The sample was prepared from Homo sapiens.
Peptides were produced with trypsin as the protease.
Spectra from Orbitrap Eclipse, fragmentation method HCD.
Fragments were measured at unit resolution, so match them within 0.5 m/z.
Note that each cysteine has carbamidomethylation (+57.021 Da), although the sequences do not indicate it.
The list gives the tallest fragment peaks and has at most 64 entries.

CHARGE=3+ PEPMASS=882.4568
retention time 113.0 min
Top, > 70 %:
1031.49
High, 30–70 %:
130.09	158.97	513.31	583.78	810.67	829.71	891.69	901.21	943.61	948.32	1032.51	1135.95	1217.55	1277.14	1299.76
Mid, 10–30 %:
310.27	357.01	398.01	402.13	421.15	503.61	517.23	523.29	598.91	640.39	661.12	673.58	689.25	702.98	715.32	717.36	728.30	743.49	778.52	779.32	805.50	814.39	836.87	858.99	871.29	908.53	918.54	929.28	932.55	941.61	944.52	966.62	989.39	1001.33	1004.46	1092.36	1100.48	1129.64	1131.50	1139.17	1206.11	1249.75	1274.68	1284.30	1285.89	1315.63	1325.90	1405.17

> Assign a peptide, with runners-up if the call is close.
RLGSGQFGEVWEGLWNNTTPVAVK
ID confidence: very strong

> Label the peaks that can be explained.
513.31 = y5; 715.32 = y7; 829.71 = y8; 943.61 = y9; 1129.64 = y10; 1299.76 = y12; 402.13 = b8^2+; 932.55 = b9; 1031.49 = b10; 1217.55 = b11; 130.09 = y1-NH3; 941.61 = y17-H2O^2+; 728.30 = b7-H2O; 158.97 = imm W; 944.52 = y9 isotope; 1032.51 = b10 isotope

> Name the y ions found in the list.
y5, y7, y8, y9, y10 and y12.

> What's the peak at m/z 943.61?
The peak at m/z 943.61 is assigned to y9, which represents the last 9 residues (NNTTPVAVK), charge 1+.